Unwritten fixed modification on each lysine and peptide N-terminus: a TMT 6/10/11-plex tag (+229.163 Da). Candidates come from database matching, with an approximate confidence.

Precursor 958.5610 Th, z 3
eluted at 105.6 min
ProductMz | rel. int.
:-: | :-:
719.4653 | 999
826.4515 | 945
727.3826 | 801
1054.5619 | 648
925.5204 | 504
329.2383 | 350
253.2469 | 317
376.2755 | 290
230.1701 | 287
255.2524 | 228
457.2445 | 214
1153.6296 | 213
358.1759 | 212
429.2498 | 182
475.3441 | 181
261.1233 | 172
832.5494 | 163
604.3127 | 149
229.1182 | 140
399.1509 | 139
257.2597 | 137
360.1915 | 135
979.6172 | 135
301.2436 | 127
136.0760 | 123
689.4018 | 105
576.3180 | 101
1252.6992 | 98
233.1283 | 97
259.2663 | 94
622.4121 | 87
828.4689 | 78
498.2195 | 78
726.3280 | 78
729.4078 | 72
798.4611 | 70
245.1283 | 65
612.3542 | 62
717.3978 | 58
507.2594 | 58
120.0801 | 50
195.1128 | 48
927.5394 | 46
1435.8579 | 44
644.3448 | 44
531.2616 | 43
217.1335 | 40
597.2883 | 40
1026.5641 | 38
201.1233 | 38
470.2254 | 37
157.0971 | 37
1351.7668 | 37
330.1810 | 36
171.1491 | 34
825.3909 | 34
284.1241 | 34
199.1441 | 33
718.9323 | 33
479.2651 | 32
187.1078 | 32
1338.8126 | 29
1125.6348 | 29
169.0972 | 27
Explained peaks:
- 376.2755: y1
- 475.3441: y2
- 622.4121: y3
- 719.4653: y4
- 832.5494: y5
- 979.6172: y6
- 1338.8126: y9
- 1435.8579: y10
- 329.2383: b1
- 612.3542: b4
- 727.3826: b5
- 826.4515: b6
- 925.5204: b7
- 1054.5619: b8
- 1153.6296: b9
- 1252.6992: b10
- 1351.7668: b11
- 301.2436: a1
- 798.4611: a6
- 1026.5641: a8
- 1125.6348: a9
- 169.0972: internal VS-H2O
- 171.1491: internal VV-CO
- 187.1078: internal VS
- 195.1128: internal PP
- 199.1441: internal VV
- 201.1233: internal VE-CO
- 217.1335: internal PF-CO
- 229.1182: internal VE
- 233.1283: internal PY-CO
- 245.1283: internal PF
- 261.1233: internal PY
- 284.1241: internal PGE
- 358.1759: internal PPY
- 360.1915: internal PYV
- 399.1509: internal PGED
- 457.2445: internal PPYV
- 498.2195: internal PGEDV
- 507.2594: internal PYVF
- 597.2883: internal PGEDVV
- 604.3127: internal PPYVF
- 717.3978: internal PPYVFL
- 120.0801: imm(F)
- 136.0760: imm(Y)
- 230.1701: cleaved tag
Candidate: VPGEDVVEVVVSPPYVFLPFVK (90%)
Formula: C134[13C]8H219N25[15N]2O35; Calculated monoisotopic mass: 2872.6396 Da; Backbone bonds with an ion: 17 of 21; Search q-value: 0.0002; Measured neutral mass: 2872.661 Da

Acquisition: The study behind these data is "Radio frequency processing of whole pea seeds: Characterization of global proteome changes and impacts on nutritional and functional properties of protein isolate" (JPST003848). Biological source: Lathyrus oleraceus subsp. oleraceus. Recorded for this sample: material: seed protein isolate. Proteins were proteolysed with trypsin. Data acquired on Q Exactive.